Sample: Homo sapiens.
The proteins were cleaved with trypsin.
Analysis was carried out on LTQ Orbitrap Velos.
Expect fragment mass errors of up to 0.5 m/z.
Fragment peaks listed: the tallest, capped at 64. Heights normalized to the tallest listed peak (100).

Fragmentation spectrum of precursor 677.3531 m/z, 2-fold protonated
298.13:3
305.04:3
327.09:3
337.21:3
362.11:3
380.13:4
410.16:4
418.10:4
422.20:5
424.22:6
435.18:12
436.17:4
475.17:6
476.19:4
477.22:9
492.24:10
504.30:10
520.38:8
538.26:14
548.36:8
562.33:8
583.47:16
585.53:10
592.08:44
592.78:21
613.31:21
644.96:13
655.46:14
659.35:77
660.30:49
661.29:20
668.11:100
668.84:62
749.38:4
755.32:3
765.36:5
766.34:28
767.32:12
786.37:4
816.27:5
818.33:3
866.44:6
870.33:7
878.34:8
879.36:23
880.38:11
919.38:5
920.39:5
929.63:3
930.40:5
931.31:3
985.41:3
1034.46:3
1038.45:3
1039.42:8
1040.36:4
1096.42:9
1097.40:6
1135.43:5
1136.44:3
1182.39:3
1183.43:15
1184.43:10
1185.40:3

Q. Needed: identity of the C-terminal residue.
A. That is lysine (K).

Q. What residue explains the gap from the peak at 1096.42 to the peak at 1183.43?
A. The spacing comes out at 87.01. That corresponds to serine (S), residue mass 87.03.

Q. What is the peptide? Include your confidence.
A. {"VASGC[Carbamidomethyl]LDINSSVK[Label:2H(4)]": "near certain"}

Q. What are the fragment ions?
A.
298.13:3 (?)
305.04:3 (?)
327.09:3 (?)
337.21:3 (y3)
362.11:3 (?)
380.13:4 (?)
410.16:4 (?)
418.10:4 (?)
422.20:5 (?)
424.22:6 (y4)
435.18:12 (?)
436.17:4 (?)
475.17:6 (b5)
476.19:4 (?)
477.22:9 (?)
492.24:10 (?)
504.30:10 (?)
520.38:8 (?)
538.26:14 (y5)
548.36:8 (?)
562.33:8 (?)
583.47:16 (?)
585.53:10 (?)
592.08:44 (y11²⁺)
592.78:21 (?)
613.31:21 (?)
644.96:13 (?)
655.46:14 (?)
659.35:77 (?)
660.30:49 (?)
661.29:20 (?)
668.11:100 (parent-H2O²⁺)
668.84:62 (?)
749.38:4 (?)
755.32:3 (?)
765.36:5 (?)
766.34:28 (y7)
767.32:12 (y7 13C)
786.37:4 (?)
816.27:5 (b8)
818.33:3 (?)
866.44:6 (?)
870.33:7 (?)
878.34:8 (?)
879.36:23 (y8)
880.38:11 (y8 13C)
919.38:5 (?)
920.39:5 (?)
929.63:3 (?)
930.40:5 (b9)
931.31:3 (b9 13C)
985.41:3 (?)
1034.46:3 (?)
1038.45:3 (?)
1039.42:8 (y9)
1040.36:4 (y9 13C)
1096.42:9 (y10)
1097.40:6 (y10 13C)
1135.43:5 (?)
1136.44:3 (?)
1182.39:3 (?)
1183.43:15 (y11)
1184.43:10 (y11 13C)
1185.40:3 (?)

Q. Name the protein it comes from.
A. Propionyl-CoA carboxylase beta chain, mitochondrial (PCCB, P05166), residues 361 to 373.

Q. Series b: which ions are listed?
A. b5, b8 and b9.

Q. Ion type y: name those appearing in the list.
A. y3, y4, y5, y7, y8, y9, y10 and y11.